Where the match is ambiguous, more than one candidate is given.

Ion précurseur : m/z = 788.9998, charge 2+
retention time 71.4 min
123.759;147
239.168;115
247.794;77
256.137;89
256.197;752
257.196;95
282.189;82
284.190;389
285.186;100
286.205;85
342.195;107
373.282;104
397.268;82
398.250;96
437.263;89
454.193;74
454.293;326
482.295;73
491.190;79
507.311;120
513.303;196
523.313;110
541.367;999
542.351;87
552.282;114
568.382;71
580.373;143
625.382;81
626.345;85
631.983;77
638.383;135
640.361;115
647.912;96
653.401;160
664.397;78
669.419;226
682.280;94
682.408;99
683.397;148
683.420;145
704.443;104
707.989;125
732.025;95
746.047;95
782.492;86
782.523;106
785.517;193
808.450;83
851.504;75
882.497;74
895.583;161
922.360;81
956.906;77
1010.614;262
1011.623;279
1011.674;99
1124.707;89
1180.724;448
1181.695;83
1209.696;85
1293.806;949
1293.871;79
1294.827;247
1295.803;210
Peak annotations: 541.367 is y5+, 1293.806 is y12+, 256.197 is a2+, 1180.724 is y11+, 284.190 is b2+, 454.293 is b4+, 1011.623 is y9+ isotope, 1010.614 is y9+, 669.419 is y6+, 895.583 is y8+, 782.523 is y7+, 373.282 is y3+, 682.408 is b6+, 664.397 is b6-H2O+
Ranked matches:
* [+57.0215]-LLLGIDILQPAIIK: 55%
* none of these: 45%

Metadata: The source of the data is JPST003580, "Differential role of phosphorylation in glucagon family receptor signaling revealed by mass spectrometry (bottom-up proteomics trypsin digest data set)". The sample under study is from Homo sapiens. The sample: strain: FreeStyle 293-F; material: cells; treatment: GIP (1-42); dose: 1 µM; time: 10 min. Protein cleavage by trypsin.